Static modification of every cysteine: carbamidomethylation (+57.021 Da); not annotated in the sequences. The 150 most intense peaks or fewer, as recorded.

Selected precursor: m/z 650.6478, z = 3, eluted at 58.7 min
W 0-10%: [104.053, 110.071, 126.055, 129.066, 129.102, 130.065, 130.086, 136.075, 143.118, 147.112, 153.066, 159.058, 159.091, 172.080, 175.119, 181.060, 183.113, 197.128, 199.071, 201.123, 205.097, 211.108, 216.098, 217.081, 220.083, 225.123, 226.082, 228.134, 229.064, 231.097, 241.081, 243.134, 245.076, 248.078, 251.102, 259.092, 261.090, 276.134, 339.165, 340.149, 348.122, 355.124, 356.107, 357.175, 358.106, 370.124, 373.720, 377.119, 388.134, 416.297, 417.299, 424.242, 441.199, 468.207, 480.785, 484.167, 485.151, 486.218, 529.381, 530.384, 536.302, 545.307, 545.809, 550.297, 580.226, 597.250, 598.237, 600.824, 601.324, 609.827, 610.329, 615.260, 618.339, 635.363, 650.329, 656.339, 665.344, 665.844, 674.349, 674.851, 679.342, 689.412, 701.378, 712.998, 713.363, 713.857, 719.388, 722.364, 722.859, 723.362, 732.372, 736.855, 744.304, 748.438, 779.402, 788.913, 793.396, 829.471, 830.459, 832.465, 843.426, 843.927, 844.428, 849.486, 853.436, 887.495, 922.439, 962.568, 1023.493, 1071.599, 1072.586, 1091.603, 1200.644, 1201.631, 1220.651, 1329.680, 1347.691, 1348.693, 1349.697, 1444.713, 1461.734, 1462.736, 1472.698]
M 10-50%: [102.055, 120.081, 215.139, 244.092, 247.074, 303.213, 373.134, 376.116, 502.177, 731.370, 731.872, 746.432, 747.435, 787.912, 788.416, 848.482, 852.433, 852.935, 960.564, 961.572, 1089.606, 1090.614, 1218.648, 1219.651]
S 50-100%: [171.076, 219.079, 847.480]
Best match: DMEINEEELTGCILRK - 99%
Elemental formula: C80H136N22O30S2
Error: -0.9 ppm
Backbone bonds with an ion: 14 of 15
Species: Homo sapiens
Stretches of unproven order: D1-M2
Peak annotations: 102.055 = imm. E, 104.053 = imm. M, 129.102 = y1-H2O, 130.086 = y1-NH3, 147.112 = y1, 197.128 = internal LT-H2O, 215.139 = internal LT, 216.098 = internal NE-CO, 219.079 = a2, 220.083 = a2 13C, 225.123 = internal EI-H2O, 226.082 = internal NE-H2O, 228.134 = internal IN, 229.064 = b2-H2O, 231.097 = internal EE-CO, 241.081 = internal EE-H2O, 243.134 = internal EI, 244.092 = internal NE, 247.074 = b2, 248.078 = b2 13C, 259.092 = internal EE, 261.090 = internal ME, 303.213 = y2, 339.165 = internal EIN-H2O, 348.122 = a3, 355.124 = internal NEE-H2O, 357.175 = internal EIN, 358.106 = b3-H2O, 370.124 = internal EEE-H2O, 373.134 = internal NEE, 373.720 = y6++, 376.116 = b3, 377.119 = b3 13C, 388.134 = internal EEE, 416.297 = y3, 417.299 = y3 13C, 424.242 = y7++, 480.785 = y8++, 486.218 = internal EINE, 502.177 = internal NEEE, 529.381 = y4, 530.384 = y4 13C, 536.302 = y9-H2O++, 545.307 = y9++, 545.809 = y9++ 13C, 600.824 = y10-H2O++, 601.324 = y10-H2O++ 13C, 609.827 = y10++, 610.329 = y10++ 13C, 665.344 = y11-H2O++, 665.844 = y11-H2O++ 13C, 674.349 = y11++, 674.851 = y11++ 13C, 689.412 = y5, 722.364 = y12-H2O++, 722.859 = y12-NH3++, 723.362 = y12-NH3++ 13C, 731.370 = y12++, 731.872 = y12++ 13C, 732.372 = y12++ 13C2, 746.432 = y6, 747.435 = y6 13C, 748.438 = y6 13C2, 779.402 = y13-NH3++, 787.912 = y13++, 788.416 = y13++ 13C, 788.913 = y13++ 13C2, 829.471 = y7-H2O, 830.459 = y7-NH3, 843.426 = y14-H2O++, 843.927 = y14-H2O++ 13C, 844.428 = y14-H2O++ 13C2, 847.480 = y7, 848.482 = y7 13C, 849.486 = y7 13C2, 852.433 = y14++, 852.935 = y14++ 13C, 853.436 = y14++ 13C2, 960.564 = y8, 961.572 = y8 13C, 962.568 = y8 13C2, 1071.599 = y9-H2O, 1072.586 = y9-NH3, 1089.606 = y9, 1090.614 = y9 13C, 1200.644 = y10-H2O, 1201.631 = y10-NH3, 1218.648 = y10, 1219.651 = y10 13C, 1220.651 = y10 13C2, 1329.680 = y11-H2O, 1347.691 = y11, 1348.693 = y11 13C, 1349.697 = y11 13C2, 1444.713 = y12-NH3, 1461.734 = y12, 1462.736 = y12 13C

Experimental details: Sample: Homo sapiens. Sample details: strain: HEK293; material: cells; extract: total proteome; method: SILAC labelling; fraction: 01. The digestion used trypsin. Fragmentation | HCD.